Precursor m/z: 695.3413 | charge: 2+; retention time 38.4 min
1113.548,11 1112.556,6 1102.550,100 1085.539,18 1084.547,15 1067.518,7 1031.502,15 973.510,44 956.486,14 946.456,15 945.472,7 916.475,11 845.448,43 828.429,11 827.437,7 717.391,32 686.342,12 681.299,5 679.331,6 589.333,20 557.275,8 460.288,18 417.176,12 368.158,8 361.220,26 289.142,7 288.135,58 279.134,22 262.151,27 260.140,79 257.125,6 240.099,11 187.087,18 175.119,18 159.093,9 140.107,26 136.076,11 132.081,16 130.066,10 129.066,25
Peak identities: 159.093 -> W immonium; 175.119 -> y1; 257.125 -> internal QQ; 260.140 -> a2; 262.151 -> y2; 288.135 -> b2; 361.220 -> y3; 417.176 -> b3; 460.288 -> y4; 589.333 -> y5; 686.342 -> parent-H2O++; 717.391 -> y6; 827.437 -> y7-H2O; 828.429 -> y7-NH3; 845.448 -> y7; 956.486 -> y8-NH3; 973.510 -> y8; 1084.547 -> y9-H2O; 1102.550 -> y9
Putative peptide: TWEQQQEVVSR
Certainty: 99%
Precursor error: -0.3 ppm
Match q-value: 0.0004
Observed mass: 1388.668 Da

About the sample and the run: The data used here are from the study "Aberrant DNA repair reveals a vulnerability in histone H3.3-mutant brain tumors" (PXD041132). The specimen is from Homo sapiens. Digestion was done with trypsin. How were the spectra acquired? On Q Exactive HF, using HCD.